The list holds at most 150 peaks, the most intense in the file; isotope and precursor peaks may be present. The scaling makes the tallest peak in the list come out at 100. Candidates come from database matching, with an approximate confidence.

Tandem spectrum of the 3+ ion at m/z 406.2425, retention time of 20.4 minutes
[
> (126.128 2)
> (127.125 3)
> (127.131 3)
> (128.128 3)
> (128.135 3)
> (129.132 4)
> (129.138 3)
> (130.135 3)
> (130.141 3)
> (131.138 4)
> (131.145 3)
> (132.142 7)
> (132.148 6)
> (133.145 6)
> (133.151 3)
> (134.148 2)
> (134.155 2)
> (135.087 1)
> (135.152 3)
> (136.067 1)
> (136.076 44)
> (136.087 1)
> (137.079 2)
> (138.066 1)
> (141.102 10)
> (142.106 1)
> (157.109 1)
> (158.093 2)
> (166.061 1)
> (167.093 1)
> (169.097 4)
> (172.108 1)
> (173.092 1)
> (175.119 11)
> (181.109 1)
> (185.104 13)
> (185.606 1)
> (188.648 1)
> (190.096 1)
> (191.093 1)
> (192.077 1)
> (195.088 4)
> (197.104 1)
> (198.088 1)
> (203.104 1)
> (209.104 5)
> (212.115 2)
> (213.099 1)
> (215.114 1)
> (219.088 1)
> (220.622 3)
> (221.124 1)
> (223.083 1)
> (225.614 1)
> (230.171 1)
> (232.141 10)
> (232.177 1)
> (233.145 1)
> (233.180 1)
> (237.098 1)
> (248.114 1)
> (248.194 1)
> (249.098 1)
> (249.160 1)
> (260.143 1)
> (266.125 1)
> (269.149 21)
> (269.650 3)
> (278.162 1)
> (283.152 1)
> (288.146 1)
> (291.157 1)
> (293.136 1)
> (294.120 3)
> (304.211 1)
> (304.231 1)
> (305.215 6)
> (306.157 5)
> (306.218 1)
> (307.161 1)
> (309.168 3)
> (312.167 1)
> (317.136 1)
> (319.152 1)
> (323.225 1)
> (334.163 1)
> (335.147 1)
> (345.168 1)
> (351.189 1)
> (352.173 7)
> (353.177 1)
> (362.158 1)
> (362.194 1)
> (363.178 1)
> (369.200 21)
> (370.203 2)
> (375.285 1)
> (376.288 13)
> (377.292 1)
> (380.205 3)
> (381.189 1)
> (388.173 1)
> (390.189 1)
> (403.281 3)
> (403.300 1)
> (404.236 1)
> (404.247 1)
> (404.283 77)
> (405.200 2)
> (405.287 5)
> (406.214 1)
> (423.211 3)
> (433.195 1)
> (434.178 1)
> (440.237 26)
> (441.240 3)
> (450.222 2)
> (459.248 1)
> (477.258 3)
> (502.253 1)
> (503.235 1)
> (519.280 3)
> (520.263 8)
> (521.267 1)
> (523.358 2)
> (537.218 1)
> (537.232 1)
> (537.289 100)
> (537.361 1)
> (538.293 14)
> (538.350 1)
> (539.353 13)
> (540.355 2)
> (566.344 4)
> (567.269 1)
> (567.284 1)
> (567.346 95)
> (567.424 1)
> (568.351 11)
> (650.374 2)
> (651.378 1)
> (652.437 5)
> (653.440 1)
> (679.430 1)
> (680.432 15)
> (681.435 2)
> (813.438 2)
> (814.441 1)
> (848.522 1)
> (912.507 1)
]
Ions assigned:
y_1 +R: 175.119
y_2 +G: 232.141
y_3 +H: 369.200
y_3++: 185.104
y_4 +A: 440.237
y_4++: 220.622
y_5 +P: 537.289
y_5++: 269.149
y_6 +I: 650.374
y_7 +Y: 813.438
b_1 +(+304.21)-V: 404.283
b_2 +Y: 567.346
b_3 +I: 680.432
b_5 +PA: 848.522
y_1-H2O: 157.109
y_1-NH3: 158.093
y_2-NH3: 215.114
y_3-H2O: 351.189
y_3-NH3: 352.173
y_4-NH3: 423.211
y_5-NH3: 520.263
a_1: 376.288
a_2: 539.353
a_3: 652.437
internal-PA-CO: 141.102
internal-HG-CO: 167.093
internal-PA: 169.097
internal-AH-CO: 181.109
internal-HG: 195.088
internal-AH: 209.104
internal-AHG: 266.125
internal-PAH: 306.157
internal-PAHG: 363.178
immonium Y: 136.076
cleaved tag: 305.215
reporter ion: 126.128
reporter ion: 127.125
reporter ion: 127.131
reporter ion: 128.128
reporter ion: 128.135
reporter ion: 129.132
reporter ion: 129.138
reporter ion: 130.135
reporter ion: 130.141
reporter ion: 131.138
reporter ion: 131.145
reporter ion: 132.142
reporter ion: 132.148
reporter ion: 133.145
reporter ion: 133.151
reporter ion: 134.148
reporter ion: 134.155
reporter ion: 135.152
immonium Y isotope: 137.079
internal-PA-CO isotope: 142.106
y_3++ isotope: 185.606
y_4++ isotope: 221.124
y_2 isotope: 233.145
y_5++ isotope: 269.650
cleaved tag isotope: 306.218
internal-PAH isotope: 307.161
y_3-NH3 isotope: 353.177
y_3 isotope: 370.203
a_1 isotope: 377.292
b_1 isotope: 405.287
y_4 isotope: 441.240
y_5-NH3 isotope: 521.267
y_5 isotope: 538.293
a_2 isotope: 540.355
b_2 isotope: 568.351
y_6 isotope: 651.378
a_3 isotope: 653.440
b_3 isotope: 681.435
y_7 isotope: 814.441
Sequence: (+304.21)-VYIPAHGR [almost certain]
Mods: a TMTpro tag on the N-terminus; Elemental formula: C50[13C]7H90N14[15N]2O13; Intensity explained: 90%; Protein's organism: Mus musculus; Peptide ends: one end was not made by the enzyme; Order not shown by the fragments: none

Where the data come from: The sample originates from Mus musculus. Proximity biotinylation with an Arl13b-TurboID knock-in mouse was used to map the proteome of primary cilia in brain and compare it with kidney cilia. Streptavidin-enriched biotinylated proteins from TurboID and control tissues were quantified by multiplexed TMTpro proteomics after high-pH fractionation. Sample details: extract: streptavidin-enriched biotinylated proteins; fraction: fraction 7. Enzymatic digestion was performed using trypsin. Precursors were fragmented using HCD.